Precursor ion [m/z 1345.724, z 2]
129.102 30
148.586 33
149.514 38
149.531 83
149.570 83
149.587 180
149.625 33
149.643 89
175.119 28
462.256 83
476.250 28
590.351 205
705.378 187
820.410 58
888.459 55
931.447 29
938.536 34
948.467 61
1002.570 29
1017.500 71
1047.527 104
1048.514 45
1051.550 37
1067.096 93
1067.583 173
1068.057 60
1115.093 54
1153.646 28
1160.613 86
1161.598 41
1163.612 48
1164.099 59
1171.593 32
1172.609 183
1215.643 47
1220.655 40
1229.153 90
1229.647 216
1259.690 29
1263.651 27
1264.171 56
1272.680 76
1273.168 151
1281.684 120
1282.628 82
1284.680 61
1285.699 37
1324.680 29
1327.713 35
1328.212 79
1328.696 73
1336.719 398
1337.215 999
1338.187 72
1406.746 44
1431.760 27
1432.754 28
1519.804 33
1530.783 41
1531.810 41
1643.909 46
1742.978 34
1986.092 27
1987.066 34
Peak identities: 1337.22: precursor-NH3++; 1336.72: precursor-H2O++; 1229.65: b(21)++ isotope; 590.35: y(5); 705.38: y(6); 1172.61: b(20)++; 1047.53: y(9); 1067.10: y(18)++; 1229.15: b(21)++; 1160.61: y(10); 462.26: y(4); 1272.68: b(22)++; 948.47: y(8); 1284.68: b(11); 1164.10: b(20)-NH3++; 820.41: y(7); 1264.17: b(22)-NH3++; 1115.09: b(19)++; 1163.61: b(20)-H2O++; 1215.64: y(21)-H2O++; 1643.91: b(14); 1406.75: y(12); 1220.66: b(21)-NH3++; 1742.98: b(15); 1987.07: y(17)-NH3; 1171.59: b(10); 129.10: y(1)-H2O; 1259.69: y(11); 931.45: y(8)-NH3; 1002.57: y(17)++; 1432.75: b(12) isotope; 1263.65: b(22)-H2O++; 1431.76: b(12); 1986.09: b(17)
Interpretation: EITVDEEARKIFVIVQDDKDLSK
Estimated confidence: confident, 99%
Modified residues: none
Explained intensity: 65%
Cleavages seen: 15 of 22
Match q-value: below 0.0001
Residues the ladder does not order: E1-D5, E7-K10

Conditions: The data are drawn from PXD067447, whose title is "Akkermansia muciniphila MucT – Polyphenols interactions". Taxon: Akkermansia muciniphila ATCC BAA-835. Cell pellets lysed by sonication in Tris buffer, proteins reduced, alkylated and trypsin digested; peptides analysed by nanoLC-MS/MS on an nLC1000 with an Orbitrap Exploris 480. Experimental condition: strain: MucT (ATCC BAA-835); material: cells; medium: basal medium; treatment: vehicle control; time: 12 h. enzyme=trypsin. The mass spectrometer used was Orbitrap Exploris 480, with HCD as the fragmentation method.